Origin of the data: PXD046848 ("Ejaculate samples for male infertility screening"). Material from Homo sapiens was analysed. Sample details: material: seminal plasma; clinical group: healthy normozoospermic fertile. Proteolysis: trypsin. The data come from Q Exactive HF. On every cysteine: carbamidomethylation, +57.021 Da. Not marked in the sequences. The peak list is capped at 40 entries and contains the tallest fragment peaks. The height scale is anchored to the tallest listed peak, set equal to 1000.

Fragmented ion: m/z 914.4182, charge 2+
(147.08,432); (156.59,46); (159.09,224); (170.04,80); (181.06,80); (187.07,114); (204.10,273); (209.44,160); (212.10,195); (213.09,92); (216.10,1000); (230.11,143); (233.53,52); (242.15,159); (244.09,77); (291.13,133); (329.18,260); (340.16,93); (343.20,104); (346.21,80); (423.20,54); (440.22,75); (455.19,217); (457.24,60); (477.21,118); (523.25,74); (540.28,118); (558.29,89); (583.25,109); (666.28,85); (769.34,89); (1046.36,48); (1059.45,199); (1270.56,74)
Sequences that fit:
1. SQIQTPNPNQDQWSGQ (99%)
Formula: C76H114N24O29 | Calculated mass: 1826.8184 Da | Matched intensity: 80% | Bonds covered: 9 of 15 | From protein: Semenogelin-2 (SEMG2, Q02383) | Location: 506-521 | Taxon: Homo sapiens | Precursor neutral mass: 1826.822 Da | Order taken from the database: S1-Q2, P6-N7, P8-Q12
Assignments:
147.08 → y1
159.09 → imm. W
187.07 → y2-NH3
204.10 → y2
212.10 → PN internal
216.10 → b2
230.11 → QT internal
242.15 → QI internal
244.09 → QD internal
291.13 → y3
329.18 → b3
340.16 → PNQ internal
343.20 → IQT internal
440.22 → b4-NH3
455.19 → PNQD internal
457.24 → b4
477.21 → y4
540.28 → b5-H2O
558.29 → b5
1059.45 → y9
1270.56 → y11